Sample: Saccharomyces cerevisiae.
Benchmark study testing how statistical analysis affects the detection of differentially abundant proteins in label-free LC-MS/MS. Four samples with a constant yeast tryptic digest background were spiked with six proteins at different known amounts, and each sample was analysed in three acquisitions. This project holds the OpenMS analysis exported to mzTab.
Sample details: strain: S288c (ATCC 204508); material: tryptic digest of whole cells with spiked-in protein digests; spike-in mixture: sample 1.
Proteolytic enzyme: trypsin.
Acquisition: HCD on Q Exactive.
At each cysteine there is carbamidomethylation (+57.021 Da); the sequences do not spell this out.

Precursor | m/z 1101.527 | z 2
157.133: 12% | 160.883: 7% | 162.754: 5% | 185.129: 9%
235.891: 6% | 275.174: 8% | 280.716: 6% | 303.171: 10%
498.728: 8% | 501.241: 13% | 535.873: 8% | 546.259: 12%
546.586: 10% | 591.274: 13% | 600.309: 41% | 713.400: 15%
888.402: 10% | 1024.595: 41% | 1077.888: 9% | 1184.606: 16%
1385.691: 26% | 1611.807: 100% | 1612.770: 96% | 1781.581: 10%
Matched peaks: 501.241 y3 +YYR; 600.309 y4 +V; 713.400 y5 +I; 1024.595 y8 +PTL; 1184.606 y9 +C; 1385.691 y11 +SN; 1611.807 y13 +PE; 185.129 b2 +AI; 591.274 b5 +ENY; 157.133 a2
Best hit: AIENYPESNCPTLIVYYR
Probability: 90%
Chemical formula: C99H148N24O31S
Monoisotopic mass: 2201.0463 Da
Share of listed intensity explained: 58%
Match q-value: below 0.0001
From protein: Phosducin-like protein 2 (PLP2, Q12017)
Protein positions: 177-194
Organism: Saccharomyces cerevisiae
Neutral mass: 2201.039 Da